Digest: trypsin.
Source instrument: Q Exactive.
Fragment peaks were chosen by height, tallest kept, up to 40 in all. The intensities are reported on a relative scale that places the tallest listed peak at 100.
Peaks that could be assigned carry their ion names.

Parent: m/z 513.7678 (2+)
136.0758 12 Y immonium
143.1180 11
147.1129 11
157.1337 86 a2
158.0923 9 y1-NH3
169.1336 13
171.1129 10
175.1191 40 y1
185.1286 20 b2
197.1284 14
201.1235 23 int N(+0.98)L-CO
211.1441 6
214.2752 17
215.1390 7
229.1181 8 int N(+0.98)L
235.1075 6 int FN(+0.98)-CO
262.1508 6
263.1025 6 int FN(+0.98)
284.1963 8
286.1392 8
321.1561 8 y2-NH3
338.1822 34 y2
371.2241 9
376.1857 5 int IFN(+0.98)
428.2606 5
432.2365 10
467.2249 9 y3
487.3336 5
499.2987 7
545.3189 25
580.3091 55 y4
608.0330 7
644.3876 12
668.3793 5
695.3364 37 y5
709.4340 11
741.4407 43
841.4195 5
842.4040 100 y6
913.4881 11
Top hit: AIFN(+0.98)LEYR [confident]
Mods: deamidation on N4
Chemical formula: C48H71N11O14
Mass error: +2.8 ppm
Order not fixed by the main ion series: A1-I2